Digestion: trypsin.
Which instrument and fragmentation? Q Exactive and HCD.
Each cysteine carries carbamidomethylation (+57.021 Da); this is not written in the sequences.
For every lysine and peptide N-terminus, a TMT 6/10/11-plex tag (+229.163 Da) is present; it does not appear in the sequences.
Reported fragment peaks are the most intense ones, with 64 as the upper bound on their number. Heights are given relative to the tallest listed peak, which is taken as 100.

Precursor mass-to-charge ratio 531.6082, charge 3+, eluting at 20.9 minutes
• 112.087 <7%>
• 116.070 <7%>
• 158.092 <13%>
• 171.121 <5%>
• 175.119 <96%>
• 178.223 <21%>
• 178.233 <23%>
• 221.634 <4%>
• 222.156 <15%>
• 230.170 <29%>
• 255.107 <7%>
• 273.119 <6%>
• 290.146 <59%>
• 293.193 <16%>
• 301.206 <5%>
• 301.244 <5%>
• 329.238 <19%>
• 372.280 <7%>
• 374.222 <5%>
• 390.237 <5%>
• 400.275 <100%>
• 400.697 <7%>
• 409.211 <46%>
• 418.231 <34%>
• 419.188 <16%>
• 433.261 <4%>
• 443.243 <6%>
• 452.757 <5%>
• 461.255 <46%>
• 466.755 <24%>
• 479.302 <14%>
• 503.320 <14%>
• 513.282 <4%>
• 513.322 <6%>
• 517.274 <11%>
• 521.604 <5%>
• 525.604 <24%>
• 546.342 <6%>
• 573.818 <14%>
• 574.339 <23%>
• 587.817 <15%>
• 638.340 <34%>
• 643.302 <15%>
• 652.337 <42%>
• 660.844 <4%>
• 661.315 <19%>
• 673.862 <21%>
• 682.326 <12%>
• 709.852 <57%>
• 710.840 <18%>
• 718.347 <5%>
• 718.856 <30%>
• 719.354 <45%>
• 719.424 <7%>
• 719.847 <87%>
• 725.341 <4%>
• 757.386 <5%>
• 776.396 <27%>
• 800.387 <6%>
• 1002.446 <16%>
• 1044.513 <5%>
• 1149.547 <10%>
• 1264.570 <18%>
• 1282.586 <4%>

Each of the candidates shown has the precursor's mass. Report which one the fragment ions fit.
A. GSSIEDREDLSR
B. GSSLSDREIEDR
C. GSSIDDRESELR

Option B.

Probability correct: 99%
Assigned peaks: 112.087 immonium R-NH3, 158.092 y1-NH3, 175.119 y1, 230.170 whole tag, 273.119 y2-NH3, 290.146 y2, 374.222 b2, 400.697 y6-NH3²⁺, 409.211 y6²⁺, 419.188 y3, 433.261 a3, 443.243 b3-H2O, 461.255 b3, 466.755 b7²⁺, 525.604 precursor-H2O³⁺, 546.342 a4, 574.339 b4, 587.817 b9²⁺, 643.302 y5-H2O, 652.337 b10²⁺, 661.315 y5, 709.852 b11²⁺, 776.396 b6, 800.387 y6-NH3, 1002.446 y8-NH3, 1044.513 b8-NH3